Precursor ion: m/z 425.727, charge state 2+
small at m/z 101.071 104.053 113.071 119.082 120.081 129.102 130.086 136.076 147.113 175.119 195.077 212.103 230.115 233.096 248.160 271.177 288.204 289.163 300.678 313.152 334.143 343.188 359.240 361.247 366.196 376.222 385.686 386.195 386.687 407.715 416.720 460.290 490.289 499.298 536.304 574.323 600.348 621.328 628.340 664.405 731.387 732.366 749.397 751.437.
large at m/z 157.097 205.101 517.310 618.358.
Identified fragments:
  175.119 y1 +R
  288.204 y2 +L
  359.240 y3 +A
  460.290 y4 +T
  517.310 y5 +G
  618.358 y6 +T
  749.397 y7 +M
  233.096 b2 +TM
  334.143 b3 +T
  271.177 y2-NH3
  499.298 y5-H2O
  600.348 y6-H2O
  300.678 y6-H2O^2
  731.387 y7-H2O
  732.366 y7-NH3
  366.196 y7-H2O^2
  205.101 a2
  416.720 parent-H2O^2
  212.103 int. GTA-H2O
  230.115 int. GTA
  104.053 immonium M
Call: TMTGTALR
Chance of being right: 99%
Modifications: none; Molecular formula: C34H63N11O12S; Theoretical neutral mass: 849.4378 Da; Intensity explained: 69%; Residues the ladder does not order: none

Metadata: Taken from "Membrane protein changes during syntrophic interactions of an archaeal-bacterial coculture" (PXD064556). The study covers Nitratidesulfovibrio vulgaris str. Hildenborough and Methanococcus maripaludis S2. Digest: trypsin. Mass spectrometer Orbitrap Exploris 480, fragmentation HCD.